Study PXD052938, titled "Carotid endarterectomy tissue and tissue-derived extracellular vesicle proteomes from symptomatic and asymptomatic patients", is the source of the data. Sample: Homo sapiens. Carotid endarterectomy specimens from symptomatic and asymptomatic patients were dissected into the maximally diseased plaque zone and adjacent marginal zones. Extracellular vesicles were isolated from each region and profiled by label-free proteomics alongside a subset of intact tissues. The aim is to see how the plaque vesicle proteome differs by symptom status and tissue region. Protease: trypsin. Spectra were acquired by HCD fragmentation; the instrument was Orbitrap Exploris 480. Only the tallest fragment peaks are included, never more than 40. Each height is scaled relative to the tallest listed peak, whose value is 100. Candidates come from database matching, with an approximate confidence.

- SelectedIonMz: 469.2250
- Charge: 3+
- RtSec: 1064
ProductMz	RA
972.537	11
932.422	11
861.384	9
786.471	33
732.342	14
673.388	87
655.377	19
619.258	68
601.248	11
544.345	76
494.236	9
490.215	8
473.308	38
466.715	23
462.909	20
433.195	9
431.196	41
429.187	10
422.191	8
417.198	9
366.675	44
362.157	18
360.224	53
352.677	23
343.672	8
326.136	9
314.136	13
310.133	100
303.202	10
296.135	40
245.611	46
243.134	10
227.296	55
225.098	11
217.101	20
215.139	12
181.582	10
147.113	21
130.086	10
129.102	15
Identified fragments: no assignments
Leading candidate: no peptide assigned
Observed mass: 1404.653 Da